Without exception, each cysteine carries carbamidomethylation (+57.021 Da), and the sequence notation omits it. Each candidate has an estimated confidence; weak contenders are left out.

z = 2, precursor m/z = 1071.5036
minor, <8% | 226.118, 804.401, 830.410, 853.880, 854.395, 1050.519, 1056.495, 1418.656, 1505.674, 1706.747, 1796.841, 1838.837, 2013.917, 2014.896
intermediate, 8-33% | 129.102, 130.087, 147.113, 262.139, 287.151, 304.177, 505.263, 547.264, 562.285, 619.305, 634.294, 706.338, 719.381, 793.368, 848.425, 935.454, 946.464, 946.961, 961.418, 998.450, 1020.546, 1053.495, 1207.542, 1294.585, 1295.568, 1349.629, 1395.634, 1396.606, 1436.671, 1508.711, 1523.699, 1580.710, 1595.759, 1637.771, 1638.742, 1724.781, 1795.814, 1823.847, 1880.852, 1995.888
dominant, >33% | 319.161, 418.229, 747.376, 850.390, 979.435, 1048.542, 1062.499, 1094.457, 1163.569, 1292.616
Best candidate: FRNESITSLDEGSSGGSVGN(+0.98)K - 99%
Chemical formula: C87H140N26O37; Explained intensity: 87%; Backbone bonds with an ion: 18 of 20; Protein match: SHC-transforming protein 4 (SHC4, Q6S5L8); Location: 33-53; Protein's organism: Homo sapiens
Peak labels: b10 (1163.57); y11 (979.44); y3 (319.16); parent-H2O++ (1062.50); b6 (747.38); y10 (850.39); y4 (418.23); b11 (1292.62); b9 (1048.54); y12 (1094.46); b7 (848.43); y7 (619.31); b18 (1823.85); y8 (706.34); y14 (1294.59); y1 (147.11); b4 (547.26); y15 (1395.63); b20 (1995.89); y5 (505.26); y6 (562.29); y2 (262.14); b5 (634.29); b20++ (998.45); b14 (1523.70); b17 (1724.78); y1-NH3 (130.09); b12 (1349.63); b13 (1436.67); y1-H2O (129.10); b8 (935.45); y11-H2O (961.42); a6 (719.38); y17 (1595.76); b2-NH3 (287.15); a9 (1020.55); b15 (1580.71); b2 (304.18); y9 (793.37); y13 (1207.54); y16 (1508.71); b19 (1880.85); y19 (1838.84); b17-H2O (1706.75); b13-H2O (1418.66); b17-H2O++ (853.88); y18-NH3++ (854.40); b14-H2O (1505.67); b7-H2O (830.41)

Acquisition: Origin (species): Homo sapiens. Proteolysis: trypsin. How were the ions fragmented? By HCD.